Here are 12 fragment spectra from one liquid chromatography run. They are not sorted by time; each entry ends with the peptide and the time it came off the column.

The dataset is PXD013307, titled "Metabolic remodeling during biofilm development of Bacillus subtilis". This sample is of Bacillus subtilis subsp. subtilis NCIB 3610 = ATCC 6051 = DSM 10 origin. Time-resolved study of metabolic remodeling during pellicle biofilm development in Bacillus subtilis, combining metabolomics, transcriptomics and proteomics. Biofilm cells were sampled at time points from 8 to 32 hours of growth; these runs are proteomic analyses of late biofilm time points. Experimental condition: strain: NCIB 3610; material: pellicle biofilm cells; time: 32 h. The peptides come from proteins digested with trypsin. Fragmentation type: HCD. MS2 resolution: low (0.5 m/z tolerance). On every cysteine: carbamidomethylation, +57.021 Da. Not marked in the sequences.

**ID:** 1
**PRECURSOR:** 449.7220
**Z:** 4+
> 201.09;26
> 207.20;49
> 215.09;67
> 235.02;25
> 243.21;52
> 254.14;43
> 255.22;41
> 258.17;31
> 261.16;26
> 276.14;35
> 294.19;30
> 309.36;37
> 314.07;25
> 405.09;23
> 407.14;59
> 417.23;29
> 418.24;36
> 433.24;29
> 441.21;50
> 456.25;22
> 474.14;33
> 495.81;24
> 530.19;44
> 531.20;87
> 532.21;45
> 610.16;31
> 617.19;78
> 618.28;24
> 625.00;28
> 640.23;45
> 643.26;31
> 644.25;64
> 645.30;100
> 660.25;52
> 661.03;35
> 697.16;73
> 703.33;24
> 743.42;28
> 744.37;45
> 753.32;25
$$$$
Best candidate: LEAYAEEHHVPIMEK
Est. probability: 0.99
Also possible: none close
Peak annotations:
a2: 215.09
b2: 243.21
y2: 276.14
b3: 314.07
y3: 407.14
y10^3: 417.23
y8^2: 495.81
y5: 617.19
y5 iso1: 618.28
y10^2: 625.00
y11^2: 660.25
tR = 29.3 min

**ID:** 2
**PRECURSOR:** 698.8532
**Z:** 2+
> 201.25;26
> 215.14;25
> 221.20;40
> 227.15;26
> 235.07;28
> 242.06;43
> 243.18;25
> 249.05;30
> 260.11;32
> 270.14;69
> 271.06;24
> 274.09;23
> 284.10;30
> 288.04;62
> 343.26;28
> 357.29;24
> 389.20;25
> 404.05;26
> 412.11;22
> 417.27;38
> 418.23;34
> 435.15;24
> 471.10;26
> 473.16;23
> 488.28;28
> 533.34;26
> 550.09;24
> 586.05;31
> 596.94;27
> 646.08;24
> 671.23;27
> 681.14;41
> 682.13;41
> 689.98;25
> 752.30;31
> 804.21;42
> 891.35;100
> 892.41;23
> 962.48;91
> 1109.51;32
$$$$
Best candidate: DATFASGTLDLSAK
Est. probability: 0.99
Also possible: none close
Peak annotations:
a3: 260.11
b3-18: 270.14
b3: 288.04
y4: 418.23
b4: 435.15
b5-18: 488.28
y5: 533.34
y12-18^2: 596.94
p-18^2: 689.98
y8: 804.21
y9: 891.35
y9 iso1: 892.41
y10: 962.48
y11: 1109.51
tR = 61.4 min

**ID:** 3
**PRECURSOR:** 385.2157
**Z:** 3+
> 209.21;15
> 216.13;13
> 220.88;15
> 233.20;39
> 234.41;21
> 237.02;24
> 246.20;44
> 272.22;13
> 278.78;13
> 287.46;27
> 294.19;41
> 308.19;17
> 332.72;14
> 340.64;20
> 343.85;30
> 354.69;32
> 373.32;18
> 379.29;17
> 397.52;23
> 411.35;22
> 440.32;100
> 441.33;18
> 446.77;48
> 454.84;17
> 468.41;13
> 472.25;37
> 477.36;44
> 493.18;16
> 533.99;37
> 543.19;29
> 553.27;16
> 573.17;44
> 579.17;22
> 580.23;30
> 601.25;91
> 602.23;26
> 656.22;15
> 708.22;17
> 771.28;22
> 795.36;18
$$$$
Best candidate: SLRDELGHVK
Est. probability: 0.99
Also possible: none close
Peak annotations:
y2: 246.20
y6-18^2: 332.72
p-18^3: 379.29
y4: 440.32
y4 iso1: 441.33
b8^2: 454.84
y8-18^2: 468.41
b4: 472.25
y8^2: 477.36
y9^2: 533.99
y5: 553.27
b5: 601.25
b5 iso1: 602.23
b7: 771.28
tR = 24.4 min

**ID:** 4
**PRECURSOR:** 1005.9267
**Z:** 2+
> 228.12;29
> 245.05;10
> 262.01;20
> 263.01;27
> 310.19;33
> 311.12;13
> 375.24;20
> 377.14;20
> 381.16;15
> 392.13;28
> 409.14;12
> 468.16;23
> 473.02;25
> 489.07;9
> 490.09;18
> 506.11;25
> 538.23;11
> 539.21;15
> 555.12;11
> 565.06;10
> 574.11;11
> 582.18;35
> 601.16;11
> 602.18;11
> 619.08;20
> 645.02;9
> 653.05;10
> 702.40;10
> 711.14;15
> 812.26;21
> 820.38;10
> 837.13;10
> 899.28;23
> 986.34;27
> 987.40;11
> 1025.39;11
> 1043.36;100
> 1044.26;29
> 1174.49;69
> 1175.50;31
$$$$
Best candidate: LNM[Oxidation]DEFAMGSSTENSAYK
Est. probability: 0.99
Also possible: none close
Peak annotations:
b2: 228.12
y2: 310.19
y3: 381.16
y4: 468.16
b4-17: 473.02
b4: 490.09
y5-17: 565.06
y5: 582.18
b5-18: 601.16
b5-17: 602.18
b5: 619.08
y6: 711.14
y7: 812.26
b7: 837.13
y8: 899.28
y9: 986.34
y9 iso1: 987.40
b9 or y10-18: 1025.39
y10: 1043.36
y10 iso1: 1044.26
y11: 1174.49
y11 iso1: 1175.50
tR = 33.6 min

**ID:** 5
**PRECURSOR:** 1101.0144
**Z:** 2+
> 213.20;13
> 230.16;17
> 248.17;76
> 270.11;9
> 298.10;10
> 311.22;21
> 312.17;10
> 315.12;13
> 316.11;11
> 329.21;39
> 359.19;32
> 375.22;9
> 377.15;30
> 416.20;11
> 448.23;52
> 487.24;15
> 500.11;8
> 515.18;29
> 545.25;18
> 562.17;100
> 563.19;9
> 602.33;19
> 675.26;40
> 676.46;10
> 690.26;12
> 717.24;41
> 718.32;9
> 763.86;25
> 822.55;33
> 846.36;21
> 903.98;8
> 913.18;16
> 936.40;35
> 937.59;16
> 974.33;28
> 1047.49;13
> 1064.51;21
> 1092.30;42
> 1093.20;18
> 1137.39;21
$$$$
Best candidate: KAEWSDEQYQNFINAETK
Est. probability: 0.99
Also possible: none close
Peak annotations:
y2-18: 230.16
y2: 248.17
b3-18: 311.22
b3: 329.21
y3: 377.15
y4: 448.23
a4: 487.24
b4: 515.18
y5-17: 545.25
y5: 562.17
y5 iso1: 563.19
b5: 602.33
y6: 675.26
b11^2: 690.26
b6: 717.24
b6 iso1: 718.32
b12^2: 763.86
y7: 822.55
b7: 846.36
y8: 936.40
y8 iso1: 937.59
b8: 974.33
y9-17: 1047.49
y9: 1064.51
p-18^2: 1092.30
b9: 1137.39
tR = 38.7 min

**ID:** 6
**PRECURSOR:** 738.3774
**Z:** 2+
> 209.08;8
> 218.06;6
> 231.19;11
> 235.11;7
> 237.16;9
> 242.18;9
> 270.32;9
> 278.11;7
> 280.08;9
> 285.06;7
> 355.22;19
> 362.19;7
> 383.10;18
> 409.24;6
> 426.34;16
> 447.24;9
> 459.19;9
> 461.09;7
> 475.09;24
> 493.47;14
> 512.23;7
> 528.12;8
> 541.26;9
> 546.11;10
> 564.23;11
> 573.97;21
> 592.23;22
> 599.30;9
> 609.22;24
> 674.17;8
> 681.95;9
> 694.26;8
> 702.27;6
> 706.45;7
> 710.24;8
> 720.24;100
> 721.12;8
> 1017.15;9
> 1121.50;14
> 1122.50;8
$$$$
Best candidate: IKLSYNTDDAHAK
Est. probability: 0.99
Also possible: none close
Peak annotations:
y2: 218.06
b2: 242.18
y3 or b3: 355.22
y4-17: 409.24
y4: 426.34
y5: 541.26
y12^2: 681.95
b6-17: 702.27
y10 or b10: 1121.50
tR = 22.0 min

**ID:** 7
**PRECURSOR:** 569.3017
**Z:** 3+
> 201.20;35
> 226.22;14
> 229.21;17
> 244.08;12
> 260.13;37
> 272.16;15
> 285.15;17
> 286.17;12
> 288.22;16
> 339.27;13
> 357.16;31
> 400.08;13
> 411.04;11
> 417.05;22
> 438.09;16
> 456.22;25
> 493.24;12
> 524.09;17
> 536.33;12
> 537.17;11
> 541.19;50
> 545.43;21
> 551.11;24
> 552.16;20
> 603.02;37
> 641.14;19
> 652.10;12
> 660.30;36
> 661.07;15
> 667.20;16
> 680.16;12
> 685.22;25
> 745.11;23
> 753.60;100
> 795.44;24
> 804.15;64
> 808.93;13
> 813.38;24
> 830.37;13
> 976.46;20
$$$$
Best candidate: VTWDDLYGDRKPLK
Est. probability: 0.99
Also possible: none close
Peak annotations:
b2: 201.20
y2: 260.13
y3: 357.16
b7-18^2: 438.09
y9-18^2 or y13^3: 536.33
y9^2: 545.43
y10^2: 603.02
y11^2: 660.30
y12^2: 753.60
y13^2: 804.15
y7: 813.38
y8: 976.46
tR = 35.1 min

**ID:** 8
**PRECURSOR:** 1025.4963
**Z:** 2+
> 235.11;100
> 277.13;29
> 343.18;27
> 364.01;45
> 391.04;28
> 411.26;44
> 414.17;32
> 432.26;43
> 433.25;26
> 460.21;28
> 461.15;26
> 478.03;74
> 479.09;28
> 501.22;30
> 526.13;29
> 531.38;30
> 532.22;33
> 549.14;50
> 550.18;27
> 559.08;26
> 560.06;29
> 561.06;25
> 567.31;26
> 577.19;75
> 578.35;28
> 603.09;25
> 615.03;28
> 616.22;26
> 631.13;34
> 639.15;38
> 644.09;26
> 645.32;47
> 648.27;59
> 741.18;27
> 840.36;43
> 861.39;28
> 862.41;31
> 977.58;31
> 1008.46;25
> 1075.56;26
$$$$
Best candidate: SM[Oxidation]ENVAMPVVDSENVSVVK
Est. probability: 0.99
Also possible: none close
Peak annotations:
b2: 235.11
b3: 364.01
y4: 432.26
b4-18: 460.21
b4: 478.03
b4 iso1: 479.09
y5: 531.38
b5-18: 559.08
b5-17: 560.06
b5: 577.19
b5 iso1: 578.35
b6-17: 631.13
y6: 645.32
b6: 648.27
y8: 861.39
y10: 1075.56
tR = 41.7 min

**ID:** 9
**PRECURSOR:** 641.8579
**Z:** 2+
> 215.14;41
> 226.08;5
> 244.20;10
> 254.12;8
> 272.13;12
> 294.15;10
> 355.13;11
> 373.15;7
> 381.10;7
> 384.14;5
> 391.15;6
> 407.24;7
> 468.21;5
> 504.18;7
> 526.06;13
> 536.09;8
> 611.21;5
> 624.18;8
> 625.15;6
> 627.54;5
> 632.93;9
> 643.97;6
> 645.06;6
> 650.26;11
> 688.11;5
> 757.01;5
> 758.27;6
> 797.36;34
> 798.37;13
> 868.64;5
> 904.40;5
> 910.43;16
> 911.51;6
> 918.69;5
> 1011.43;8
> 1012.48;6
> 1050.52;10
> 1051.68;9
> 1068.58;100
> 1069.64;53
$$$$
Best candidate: TIGTIFNELFK
Est. probability: 0.99
Also possible: none close
Peak annotations:
b2: 215.14
a3: 244.20
b3-18: 254.12
b3: 272.13
y2: 294.15
b4-18: 355.13
b4: 373.15
y3: 407.24
b5-18: 468.21
p-18^2: 632.93
y5: 650.26
y6: 797.36
y6 iso1: 798.37
y7: 910.43
y7 iso1: 911.51
y8: 1011.43
y8 iso1: 1012.48
y9-18: 1050.52
y9: 1068.58
y9 iso1: 1069.64
tR = 61.9 min

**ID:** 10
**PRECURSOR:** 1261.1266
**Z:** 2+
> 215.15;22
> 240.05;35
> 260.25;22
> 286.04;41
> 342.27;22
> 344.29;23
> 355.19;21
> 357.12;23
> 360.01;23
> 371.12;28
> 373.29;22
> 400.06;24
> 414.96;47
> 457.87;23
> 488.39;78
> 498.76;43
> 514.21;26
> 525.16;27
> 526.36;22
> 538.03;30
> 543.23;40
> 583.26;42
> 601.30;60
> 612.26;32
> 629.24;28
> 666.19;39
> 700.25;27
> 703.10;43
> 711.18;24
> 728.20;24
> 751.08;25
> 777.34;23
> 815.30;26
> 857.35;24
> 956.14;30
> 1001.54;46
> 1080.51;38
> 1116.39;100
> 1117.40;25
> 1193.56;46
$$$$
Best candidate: ADVEQCVYDILVDDADVIDIIK
Est. probability: 0.99
Also possible: none close
Peak annotations:
y2: 260.25
b3: 286.04
y3-18: 355.19
y3: 373.29
b4: 414.96
y4: 488.39
b5-18: 525.16
b5: 543.23
y5: 601.30
y6: 700.25
b6: 703.10
y7: 815.30
y9: 1001.54
b9: 1080.51
y10: 1116.39
y10 iso1: 1117.40
b10: 1193.56
tR = 74.8 min

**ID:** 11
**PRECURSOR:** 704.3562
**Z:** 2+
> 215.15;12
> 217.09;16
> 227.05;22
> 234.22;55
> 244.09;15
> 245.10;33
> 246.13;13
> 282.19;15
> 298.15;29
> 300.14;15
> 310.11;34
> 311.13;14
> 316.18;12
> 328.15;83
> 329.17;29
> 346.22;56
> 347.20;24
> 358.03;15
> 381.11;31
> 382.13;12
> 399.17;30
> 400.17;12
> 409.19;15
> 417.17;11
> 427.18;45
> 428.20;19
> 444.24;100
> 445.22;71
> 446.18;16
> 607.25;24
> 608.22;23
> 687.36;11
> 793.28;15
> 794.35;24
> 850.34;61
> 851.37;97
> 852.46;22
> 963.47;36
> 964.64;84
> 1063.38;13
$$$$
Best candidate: EDTVLGGEYPISK
Est. probability: 0.99
Also possible: none close
Peak annotations:
a2 or y2-17: 217.09
b2-18: 227.05
y2: 234.22
b2: 245.10
b3-18: 328.15
b3: 346.22
a4: 417.17
b4-18: 427.18
y4: 444.24
y5: 607.25
y7: 793.28
y8: 850.34
y9: 963.47
b9: 964.64
tR = 36.4 min

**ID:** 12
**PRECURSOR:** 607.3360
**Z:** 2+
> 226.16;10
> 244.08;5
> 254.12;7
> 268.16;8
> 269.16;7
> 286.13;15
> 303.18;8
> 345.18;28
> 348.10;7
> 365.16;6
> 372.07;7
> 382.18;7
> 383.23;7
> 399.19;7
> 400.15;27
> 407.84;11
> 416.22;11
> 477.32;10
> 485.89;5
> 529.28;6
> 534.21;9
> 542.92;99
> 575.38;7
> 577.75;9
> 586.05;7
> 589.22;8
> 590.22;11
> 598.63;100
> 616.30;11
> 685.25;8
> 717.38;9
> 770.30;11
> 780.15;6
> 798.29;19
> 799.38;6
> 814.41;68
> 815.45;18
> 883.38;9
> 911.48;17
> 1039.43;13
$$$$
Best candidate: ENRPTSIIQR
Est. probability: 0.99
Also possible: none close
Peak annotations:
b2-18: 226.16
b2: 244.08
y2-17: 286.13
y2: 303.18
a3: 372.07
b3-18: 382.18
y3-17: 399.19
b3: 400.15
y7^2: 407.84
y3: 416.22
y8^2: 485.89
y4: 529.28
y9^2: 542.92
p-18^2: 598.63
y5: 616.30
b6: 685.25
y6: 717.38
b7: 798.29
b7 iso1: 799.38
y7: 814.41
y7 iso1: 815.45
b8: 911.48
b9: 1039.43
tR = 22.1 min